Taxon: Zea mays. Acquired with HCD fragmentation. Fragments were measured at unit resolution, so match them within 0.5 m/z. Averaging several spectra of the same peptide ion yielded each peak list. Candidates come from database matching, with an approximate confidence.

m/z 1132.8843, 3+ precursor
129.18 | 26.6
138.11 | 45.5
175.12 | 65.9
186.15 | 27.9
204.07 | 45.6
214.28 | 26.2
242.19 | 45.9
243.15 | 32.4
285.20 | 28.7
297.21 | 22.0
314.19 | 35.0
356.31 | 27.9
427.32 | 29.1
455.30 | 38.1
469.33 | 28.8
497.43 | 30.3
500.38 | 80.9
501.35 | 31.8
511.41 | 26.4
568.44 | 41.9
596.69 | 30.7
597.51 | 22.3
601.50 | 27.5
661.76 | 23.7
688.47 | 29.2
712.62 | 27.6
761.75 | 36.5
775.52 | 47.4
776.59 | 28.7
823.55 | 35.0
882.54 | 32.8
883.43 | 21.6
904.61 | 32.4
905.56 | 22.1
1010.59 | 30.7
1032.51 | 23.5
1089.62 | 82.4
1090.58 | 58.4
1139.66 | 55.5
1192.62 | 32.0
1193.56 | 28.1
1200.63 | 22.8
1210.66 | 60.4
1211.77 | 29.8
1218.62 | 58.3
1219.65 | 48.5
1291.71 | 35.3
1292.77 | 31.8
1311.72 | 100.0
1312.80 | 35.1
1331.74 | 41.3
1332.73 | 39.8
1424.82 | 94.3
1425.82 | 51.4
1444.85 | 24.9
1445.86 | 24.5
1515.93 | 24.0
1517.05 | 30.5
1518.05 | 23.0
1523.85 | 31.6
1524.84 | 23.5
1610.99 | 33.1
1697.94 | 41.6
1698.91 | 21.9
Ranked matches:
1) VPFEFHGTNYVFTVN(+0.98)QALLEGQESSTPLDR - weak, 45%
2) VPFEFHGTNYVFTVNQ(+0.98)ALLEGQESSTPLDR - very weak, 30%
3) VPFEFHGTN(+0.98)YVFTVNQALLEGQESSTPLDR - very weak, 10%
Positional isomers that this scan does not fully resolve.
Identified fragments (top candidate): 175.12 is y(1), 500.38 is y(4), 601.50 is y(5), 688.47 is y(6), 775.52 is y(7), 904.61 is y(8), 1032.51 is y(9), 1089.62 is y(10), 1218.62 is y(11), 1331.74 is y(12), 1444.85 is y(13), 1515.93 is y(14), 1192.62 is b(10), 1291.71 is b(11), 1311.72 is b(23)++, 1200.63 is y(11)-H2O, 455.30 is b(4)-H2O, 501.35 is y(4) iso1, 776.59 is y(7) iso1, 905.56 is y(8) iso1, 1090.58 is y(10) iso1, 1193.56 is b(10) iso1, 1219.65 is y(11) iso1, 1292.77 is b(11) iso1, 1332.73 is y(12) iso1, 1445.86 is y(13) iso1